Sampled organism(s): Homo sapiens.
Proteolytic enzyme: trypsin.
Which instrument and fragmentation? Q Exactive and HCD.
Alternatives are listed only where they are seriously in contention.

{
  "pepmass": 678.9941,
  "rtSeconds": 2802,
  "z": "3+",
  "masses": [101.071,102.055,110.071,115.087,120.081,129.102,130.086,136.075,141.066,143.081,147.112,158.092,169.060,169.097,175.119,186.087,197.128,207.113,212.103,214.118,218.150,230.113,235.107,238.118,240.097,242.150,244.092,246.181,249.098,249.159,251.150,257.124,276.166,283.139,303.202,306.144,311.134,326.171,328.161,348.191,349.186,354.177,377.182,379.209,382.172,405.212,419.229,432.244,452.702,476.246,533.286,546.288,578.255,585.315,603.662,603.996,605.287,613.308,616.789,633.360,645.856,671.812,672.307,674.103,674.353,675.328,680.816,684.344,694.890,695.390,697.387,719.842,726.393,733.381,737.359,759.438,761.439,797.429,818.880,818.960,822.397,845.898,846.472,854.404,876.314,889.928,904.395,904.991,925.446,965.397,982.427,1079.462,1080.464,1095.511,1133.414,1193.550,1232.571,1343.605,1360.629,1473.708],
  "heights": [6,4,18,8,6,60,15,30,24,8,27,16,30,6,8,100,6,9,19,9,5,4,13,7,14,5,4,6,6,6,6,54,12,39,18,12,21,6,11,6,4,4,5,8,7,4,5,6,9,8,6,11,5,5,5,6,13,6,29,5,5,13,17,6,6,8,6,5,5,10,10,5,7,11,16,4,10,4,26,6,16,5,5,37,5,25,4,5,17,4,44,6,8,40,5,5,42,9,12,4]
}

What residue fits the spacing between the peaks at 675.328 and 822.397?
The match is phenylalanine (F): gap 147.069, residue mass 147.068.

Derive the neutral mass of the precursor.
2033.960 Da, the result of (m/z minus 1.00728) times 3.

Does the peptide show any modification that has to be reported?
Yes. To report: carbamidomethylation on C11.

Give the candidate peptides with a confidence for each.
ANAAAYLQHLC(+57.02)FENEGVK
Confidence: high

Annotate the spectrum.
186.087 is b2, 129.102 is y1-H2O, 257.124 is b3, 982.427 is y8, 1232.571 is y10, 1095.511 is y9, 854.404 is y14++, 169.060 is b2-NH3, 136.075 is imm. Y, 616.789 is y10++, 147.112 is y1, 889.928 is y15++, 311.134 is b4-NH3, 110.071 is imm. H, 303.202 is y3, 925.446 is y16++, 672.307 is b12-NH3++, 822.397 is y7, 158.092 is a2, 737.359 is y12++, 130.086 is y1-NH3, 240.097 is b3-NH3, 235.107 is internal AY, 306.144 is internal AAY, 328.161 is b4, 546.288 is y5, 1343.605 is b12-NH3, 207.113 is internal AY-CO, 214.118 is internal AAA, 476.246 is internal AYLQ, 143.081 is internal AA, 675.328 is y6, 115.087 is internal AA-CO, 379.209 is internal LQH, 382.172 is b5-NH3, 101.071 is imm. Q, 251.150 is internal HL, 120.081 is imm. F, 432.244 is y4, 246.181 is y2, 348.191 is internal AYL, 242.150 is internal LQ, 845.898 is y14-NH3++, 377.182 is internal AAAY, 419.229 is internal AAYL, 102.055 is imm. E, 1473.708 is y12, 405.212 is internal YLQ, 244.092 is internal EN, 965.397 is y8-NH3

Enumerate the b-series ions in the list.
b2, b3 and b4.